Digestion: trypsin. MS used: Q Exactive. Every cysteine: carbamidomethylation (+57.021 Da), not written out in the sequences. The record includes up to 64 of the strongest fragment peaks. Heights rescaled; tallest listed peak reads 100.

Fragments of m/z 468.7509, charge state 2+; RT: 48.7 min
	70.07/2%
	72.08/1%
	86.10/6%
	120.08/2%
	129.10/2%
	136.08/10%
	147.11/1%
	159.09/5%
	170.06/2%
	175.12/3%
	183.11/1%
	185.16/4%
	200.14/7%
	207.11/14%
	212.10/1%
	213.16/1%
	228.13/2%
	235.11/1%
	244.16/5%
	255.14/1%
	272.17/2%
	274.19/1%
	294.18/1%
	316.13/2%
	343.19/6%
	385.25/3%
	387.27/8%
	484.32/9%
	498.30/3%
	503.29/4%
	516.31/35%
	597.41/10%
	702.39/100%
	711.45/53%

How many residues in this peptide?
Residue count: 7.

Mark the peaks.
y(1) +R = 175.12, y(2) +V = 274.19, y(3) +L = 387.27, y(4) +E = 516.31, y(5) +W = 702.39, b(2) +AY = 235.11, y(4)-H2O = 498.30, y(5)-NH3^2+ = 343.19, a(2) = 207.11, internal LV-CO = 185.16, internal LV = 213.16, internal WE = 316.13, V immonium = 72.08, L/I immonium = 86.10, Y immonium = 136.08, W immonium = 159.09

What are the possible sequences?
1. AYWELVR, confident, 99%

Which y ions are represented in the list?
y1, y2, y3, y4 and y5.

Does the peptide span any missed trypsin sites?
Zero missed sites.